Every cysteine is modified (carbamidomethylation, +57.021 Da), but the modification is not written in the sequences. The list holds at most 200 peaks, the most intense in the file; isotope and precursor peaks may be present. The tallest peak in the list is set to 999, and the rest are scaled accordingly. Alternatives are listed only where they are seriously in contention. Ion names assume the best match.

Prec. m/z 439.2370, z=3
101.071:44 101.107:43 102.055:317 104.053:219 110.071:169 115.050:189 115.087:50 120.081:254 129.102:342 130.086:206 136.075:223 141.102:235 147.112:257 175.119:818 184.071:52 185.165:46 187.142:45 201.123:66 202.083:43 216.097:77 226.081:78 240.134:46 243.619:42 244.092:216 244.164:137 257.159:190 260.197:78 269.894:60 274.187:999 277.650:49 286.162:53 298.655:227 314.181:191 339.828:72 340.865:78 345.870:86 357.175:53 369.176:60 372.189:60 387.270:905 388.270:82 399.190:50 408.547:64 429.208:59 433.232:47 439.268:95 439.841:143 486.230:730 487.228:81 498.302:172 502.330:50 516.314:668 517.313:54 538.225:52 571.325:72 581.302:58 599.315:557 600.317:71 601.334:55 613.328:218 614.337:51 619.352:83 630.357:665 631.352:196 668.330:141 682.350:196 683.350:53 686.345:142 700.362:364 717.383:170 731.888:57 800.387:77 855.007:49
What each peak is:
102.055	imm E
175.119	y1
184.071	int SN-H2O
201.123	int LS
202.083	int SN
216.097	int NE-CO
226.081	int NE-H2O
243.619	b4²⁺
244.092	int NE
257.159	y2-NH3
274.187	y2
314.181	b2
357.175	int NEL
387.270	y3
388.270	y3 isotope
433.232	precursor-H2O³⁺
486.230	b4
487.228	b4 isotope
498.302	y4-H2O
516.314	y4
517.313	y4 isotope
581.302	b5-H2O
599.315	b5
600.317	b5 isotope
613.328	y5-NH3
614.337	y5-NH3 isotope
630.357	y5
668.330	b6-H2O
686.345	b6
700.362	y6-NH3
717.383	y6
800.387	b7
Candidates, best first: {"K[+114.0429]AGDLSNELVR": "99%"}
Modified residues: a diglycine remnant of ubiquitin on K1
Mass error: -0.0 ppm
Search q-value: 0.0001
Protein: Tensin-3 (Tns3, Q5SSZ5)
Protein positions: 1220-1230
Measured neutral mass: 1314.689 Da
Order not shown by the fragments: K1-A2, G3-D4

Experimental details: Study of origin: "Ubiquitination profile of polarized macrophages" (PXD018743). The origin of the sample is Mus musculus. Urea lysis, DTT reduction, iodoacetamide alkylation, trypsin digestion, C18 desalting, K-ε-GG antibody enrichment (PTMScan); nanoLC on 30 cm C18 column, Q Exactive Plus data-dependent top 10, positive mode. Protein digestion was performed with trypsin. Acquired with HCD fragmentation.